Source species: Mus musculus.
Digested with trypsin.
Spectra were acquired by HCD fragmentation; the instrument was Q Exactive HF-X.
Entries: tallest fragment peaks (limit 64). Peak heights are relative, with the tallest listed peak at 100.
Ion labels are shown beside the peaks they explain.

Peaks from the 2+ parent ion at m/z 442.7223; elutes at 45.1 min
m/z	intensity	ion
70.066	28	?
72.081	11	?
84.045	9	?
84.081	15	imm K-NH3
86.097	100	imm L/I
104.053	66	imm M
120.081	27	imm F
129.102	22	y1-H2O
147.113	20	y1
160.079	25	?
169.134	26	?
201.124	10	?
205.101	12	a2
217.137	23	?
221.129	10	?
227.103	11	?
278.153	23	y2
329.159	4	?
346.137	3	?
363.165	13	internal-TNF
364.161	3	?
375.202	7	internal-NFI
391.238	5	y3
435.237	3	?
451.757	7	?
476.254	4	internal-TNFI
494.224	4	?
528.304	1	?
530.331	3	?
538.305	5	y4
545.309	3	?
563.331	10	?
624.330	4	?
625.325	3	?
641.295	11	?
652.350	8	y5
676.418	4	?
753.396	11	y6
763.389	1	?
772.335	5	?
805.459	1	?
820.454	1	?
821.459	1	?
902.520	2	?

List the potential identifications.
MTNFIMK 99%

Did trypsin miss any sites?
No missed cleavages.

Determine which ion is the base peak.
At m/z 86.097: imm L/I, corresponding to the immonium ion of leucine or isoleucine.

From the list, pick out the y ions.
y1, y2, y3, y4, y5 and y6.